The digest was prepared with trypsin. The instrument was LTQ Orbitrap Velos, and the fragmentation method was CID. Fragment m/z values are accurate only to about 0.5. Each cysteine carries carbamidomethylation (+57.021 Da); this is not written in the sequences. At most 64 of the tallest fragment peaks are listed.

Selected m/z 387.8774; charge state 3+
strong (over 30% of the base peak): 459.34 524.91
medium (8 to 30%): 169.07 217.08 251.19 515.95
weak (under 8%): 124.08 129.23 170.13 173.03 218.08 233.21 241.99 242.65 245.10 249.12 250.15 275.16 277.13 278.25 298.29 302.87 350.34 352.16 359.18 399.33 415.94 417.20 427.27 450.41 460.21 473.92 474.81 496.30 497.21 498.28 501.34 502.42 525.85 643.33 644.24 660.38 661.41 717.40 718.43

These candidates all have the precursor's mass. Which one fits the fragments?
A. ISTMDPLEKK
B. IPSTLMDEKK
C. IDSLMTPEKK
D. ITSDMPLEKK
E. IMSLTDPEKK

Answer: E
b and y ion matches: 2 for A, 5 for B, 5 for C, 4 for D and 10 for E.

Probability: 99%
Assigned peaks: 217.08 is a2 | 245.10 is b2 | 251.19 is y4++ | 275.16 is y2 | 359.18 is y6++ | 415.94 is y7++ | 450.41 is y8-H2O++ | 459.34 is y8++ | 501.34 is y4 | 502.42 is y4 iso1 | 515.95 is y9-H2O++ | 524.91 is y9++ | 643.33 is b6-H2O | 644.24 is b6-H2O iso1 | 717.40 is y6 | 718.43 is y6 iso1